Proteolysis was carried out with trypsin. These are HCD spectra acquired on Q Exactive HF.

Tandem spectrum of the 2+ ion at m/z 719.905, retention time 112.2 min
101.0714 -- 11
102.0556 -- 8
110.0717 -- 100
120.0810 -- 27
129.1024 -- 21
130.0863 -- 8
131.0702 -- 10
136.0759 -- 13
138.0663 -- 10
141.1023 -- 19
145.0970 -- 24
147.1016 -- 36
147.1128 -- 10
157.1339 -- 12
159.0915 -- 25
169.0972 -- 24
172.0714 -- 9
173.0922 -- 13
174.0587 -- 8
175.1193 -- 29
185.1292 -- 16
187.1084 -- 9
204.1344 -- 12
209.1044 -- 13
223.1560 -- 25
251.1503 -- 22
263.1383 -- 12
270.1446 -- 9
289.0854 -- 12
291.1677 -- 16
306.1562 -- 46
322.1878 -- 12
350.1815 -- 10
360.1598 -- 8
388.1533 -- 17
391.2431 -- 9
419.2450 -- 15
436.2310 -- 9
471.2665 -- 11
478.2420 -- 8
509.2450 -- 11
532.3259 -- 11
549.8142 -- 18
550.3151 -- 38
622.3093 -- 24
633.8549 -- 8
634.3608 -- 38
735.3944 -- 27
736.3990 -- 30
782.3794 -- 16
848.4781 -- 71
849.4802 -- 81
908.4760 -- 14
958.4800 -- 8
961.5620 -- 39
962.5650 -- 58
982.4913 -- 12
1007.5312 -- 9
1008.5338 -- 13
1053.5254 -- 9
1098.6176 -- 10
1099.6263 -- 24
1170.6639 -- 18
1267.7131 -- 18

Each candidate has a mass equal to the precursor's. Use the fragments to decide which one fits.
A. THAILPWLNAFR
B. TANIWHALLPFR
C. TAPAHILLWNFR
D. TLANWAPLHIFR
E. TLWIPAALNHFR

C (TAPAHILLWNFR). Matching the b and y ions to the spectrum gives 2 for A, 6 for B, 13 for C, 2 for D and 2 for E.

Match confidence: 0.99
Fragment assignments:
mz,ion
110.0717,immonium H
120.0810,immonium F
145.0970,a2
159.0915,immonium W
173.0922,b2
175.1193,y1
270.1446,b3
306.1562,internal PAH
322.1878,y2
436.2310,y3
478.2420,b5
532.3259,internal PAHIL
549.8142,y8++
622.3093,y4
633.8549,y10++
735.3944,y5
848.4781,y6
961.5620,y7
1098.6176,y8